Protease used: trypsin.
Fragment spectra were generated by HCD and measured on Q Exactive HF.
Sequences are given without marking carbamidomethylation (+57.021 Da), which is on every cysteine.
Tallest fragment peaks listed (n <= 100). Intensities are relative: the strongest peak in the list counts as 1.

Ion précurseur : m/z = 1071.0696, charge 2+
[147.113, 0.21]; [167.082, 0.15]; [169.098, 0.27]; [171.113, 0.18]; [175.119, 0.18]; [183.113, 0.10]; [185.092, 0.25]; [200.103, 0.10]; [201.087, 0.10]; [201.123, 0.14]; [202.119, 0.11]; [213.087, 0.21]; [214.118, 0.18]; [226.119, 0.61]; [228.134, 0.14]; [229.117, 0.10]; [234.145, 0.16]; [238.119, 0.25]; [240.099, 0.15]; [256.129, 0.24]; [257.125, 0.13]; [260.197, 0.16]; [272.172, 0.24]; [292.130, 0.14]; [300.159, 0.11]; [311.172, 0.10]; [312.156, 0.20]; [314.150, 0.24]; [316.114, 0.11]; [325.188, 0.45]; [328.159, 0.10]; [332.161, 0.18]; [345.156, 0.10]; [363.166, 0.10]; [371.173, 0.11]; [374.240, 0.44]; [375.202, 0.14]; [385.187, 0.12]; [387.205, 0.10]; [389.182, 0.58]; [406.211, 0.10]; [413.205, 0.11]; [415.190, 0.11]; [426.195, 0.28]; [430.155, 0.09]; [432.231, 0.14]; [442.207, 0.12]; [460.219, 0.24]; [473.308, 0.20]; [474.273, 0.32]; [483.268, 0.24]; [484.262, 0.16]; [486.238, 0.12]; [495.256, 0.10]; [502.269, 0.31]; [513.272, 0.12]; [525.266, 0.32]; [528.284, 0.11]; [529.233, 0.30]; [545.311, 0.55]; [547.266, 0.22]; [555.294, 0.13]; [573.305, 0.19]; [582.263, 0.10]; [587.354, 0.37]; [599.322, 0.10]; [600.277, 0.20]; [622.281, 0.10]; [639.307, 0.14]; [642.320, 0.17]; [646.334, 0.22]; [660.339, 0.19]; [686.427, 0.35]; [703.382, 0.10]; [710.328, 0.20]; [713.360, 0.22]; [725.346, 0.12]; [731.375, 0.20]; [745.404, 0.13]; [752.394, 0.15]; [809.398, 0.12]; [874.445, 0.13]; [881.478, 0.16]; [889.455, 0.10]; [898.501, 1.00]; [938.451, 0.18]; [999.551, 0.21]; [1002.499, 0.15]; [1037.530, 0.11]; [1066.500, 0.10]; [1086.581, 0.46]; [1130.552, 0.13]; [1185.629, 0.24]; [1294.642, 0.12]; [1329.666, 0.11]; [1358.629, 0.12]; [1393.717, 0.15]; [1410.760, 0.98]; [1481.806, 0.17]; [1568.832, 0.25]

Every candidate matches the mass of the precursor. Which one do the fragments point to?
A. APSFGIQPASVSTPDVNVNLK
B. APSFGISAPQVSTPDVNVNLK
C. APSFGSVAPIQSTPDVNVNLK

Answer: B, APSFGISAPQVSTPDVNVNLK.

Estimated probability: 99%
Identified fragments: 147.113 [y1] | 260.197 [y2] | 374.240 [y3] | 473.308 [y4] | 587.354 [y5] | 686.427 [y6] | 898.501 [y8] | 999.551 [y9] | 1086.581 [y10] | 1410.760 [y13] | 1481.806 [y14] | 1568.832 [y15] | 169.098 [b2] | 256.129 [b3] | 460.219 [b5] | 573.305 [b6] | 660.339 [b7] | 731.375 [b8] | 881.478 [y8-17] | 1393.717 [y13-17] | 238.119 [b3-18] | 385.187 [b4-18] | 442.207 [b5-18] | 555.294 [b6-18] | 642.320 [b7-18] | 713.360 [b8-18] | 1037.530 [b11-18] | 228.134 [a3] | 545.311 [a6] | 703.382 [a8] | 292.130 [int(SFG)] | 312.156 [int(PDV)] | 314.150 [int(PSF-18)] | 325.188 [int(PQV)] | 332.161 [int(PSF)] | 389.182 [int(PSFG)] | 413.205 [int(TPDV)] | 502.269 [int(PSFGI)] | 525.266 [int(PDVNV)] | 639.307 [int(PDVNVN)]
Looks chimeric with: VAEDLESEGLM[Oxidation]AEEVQAAQQQEVYGAM[Oxidation]PR, charge 3, m/z 1070.83; its peaks: 171.113 [b2] | 175.119 [y1] | 272.172 [y2] | 300.159 [b3] | 547.266 [y5] | 710.328 [y6] | 809.398 [y7] | 1066.500 [y9]